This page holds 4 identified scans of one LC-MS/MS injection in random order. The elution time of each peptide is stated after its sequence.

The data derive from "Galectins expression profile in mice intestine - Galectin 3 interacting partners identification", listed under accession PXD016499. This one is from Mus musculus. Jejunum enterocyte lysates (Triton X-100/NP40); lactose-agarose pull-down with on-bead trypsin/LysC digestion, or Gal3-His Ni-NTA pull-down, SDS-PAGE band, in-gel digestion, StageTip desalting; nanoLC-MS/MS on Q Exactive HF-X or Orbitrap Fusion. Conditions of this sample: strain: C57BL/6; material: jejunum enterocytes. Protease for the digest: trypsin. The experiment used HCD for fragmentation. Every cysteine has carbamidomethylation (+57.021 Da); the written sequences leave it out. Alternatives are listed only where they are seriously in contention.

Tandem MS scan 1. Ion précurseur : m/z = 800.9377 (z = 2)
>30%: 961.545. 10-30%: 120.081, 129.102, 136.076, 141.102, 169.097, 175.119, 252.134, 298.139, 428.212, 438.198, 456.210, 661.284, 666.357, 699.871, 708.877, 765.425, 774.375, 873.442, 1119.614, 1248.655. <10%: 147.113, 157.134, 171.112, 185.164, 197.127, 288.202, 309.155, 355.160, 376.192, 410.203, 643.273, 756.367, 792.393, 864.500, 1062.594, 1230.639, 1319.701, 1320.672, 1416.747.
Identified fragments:
175.119	y1
666.357	y6
765.425	y7
864.500	y8
961.545	y9
1062.594	y10
1119.614	y11
1248.655	y12
1319.701	y13
1416.747	y14
708.877	y14++
1230.639	y12-H2O
699.871	y14-H2O++
157.134	a2
141.102	AP-CO internal
169.097	AP internal
171.112	GL internal
197.127	PV internal
298.139	PAT[+27.9949] internal
355.160	PAT[+27.9949]G internal
456.210	PAT[+27.9949]GT internal
136.076	imm Y
Candidates:
  LAPAT[+27.9949]GTPVVGGLTYR - high
Retention time: 64.5 min

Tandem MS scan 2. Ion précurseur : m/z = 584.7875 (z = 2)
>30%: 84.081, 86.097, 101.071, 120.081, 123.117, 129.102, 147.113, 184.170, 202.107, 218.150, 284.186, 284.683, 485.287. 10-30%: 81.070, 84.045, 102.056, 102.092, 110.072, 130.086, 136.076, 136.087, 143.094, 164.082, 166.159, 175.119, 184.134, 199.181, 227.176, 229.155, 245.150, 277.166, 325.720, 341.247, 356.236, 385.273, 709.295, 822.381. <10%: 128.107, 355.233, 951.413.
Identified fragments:
147.113	y1
218.150	y2
164.082	b1
277.166	b2
709.295	b6
822.381	b7
129.102	y1-H2O
130.086	y1-NH3
136.087	a1
84.045	imm E-H2O
84.081	imm K-NH3
86.097	imm L/I
102.056	imm E
110.072	imm H
Candidates:
  [+26.0157]-HLDMADLEAK - high
Retention time: 62.7 min

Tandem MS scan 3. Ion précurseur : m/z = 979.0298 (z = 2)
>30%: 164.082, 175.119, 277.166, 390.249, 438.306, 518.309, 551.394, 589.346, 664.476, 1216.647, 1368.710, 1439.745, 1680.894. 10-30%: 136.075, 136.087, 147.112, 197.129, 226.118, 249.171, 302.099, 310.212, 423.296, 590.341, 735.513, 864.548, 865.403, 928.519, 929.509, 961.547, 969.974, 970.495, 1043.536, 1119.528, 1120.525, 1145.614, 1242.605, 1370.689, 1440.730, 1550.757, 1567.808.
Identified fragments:
175.119	y1
928.519	y8
1368.710	y12
1439.745	y13
1567.808	y14
1680.894	y15
164.082	b1
277.166	b2
390.249	b3
518.309	b4
589.346	b5
136.087	a1
249.171	a2
302.099	DDA internal
Candidates:
  [+26.0157]-HLLQAPLDDAQEILQAR - high
Retention time: 89.4 min

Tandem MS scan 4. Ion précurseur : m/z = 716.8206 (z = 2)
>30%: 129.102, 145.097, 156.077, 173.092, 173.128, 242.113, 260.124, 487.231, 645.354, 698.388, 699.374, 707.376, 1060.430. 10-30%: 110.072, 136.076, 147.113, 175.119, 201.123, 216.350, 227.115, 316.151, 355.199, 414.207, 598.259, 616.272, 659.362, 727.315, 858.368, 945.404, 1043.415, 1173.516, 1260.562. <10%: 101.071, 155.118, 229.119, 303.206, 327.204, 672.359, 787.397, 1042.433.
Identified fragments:
156.077	y1
227.115	y2
487.231	y4
616.272	y5
858.368	y7
945.404	y8
1060.430	y9
1173.516	y10
173.092	b2
260.124	b3
598.259	y5-H2O
1042.433	y9-H2O
1043.415	y9-NH3
242.113	b3-H2O
355.199	b4-H2O
145.097	a2
173.128	SI-CO internal
201.123	SI internal
229.119	ID internal
316.151	SID internal
101.071	imm Q
110.072	imm H
136.076	imm Y
Candidates:
  TASIDSNQEPYAH - very high
Retention time: 35.6 min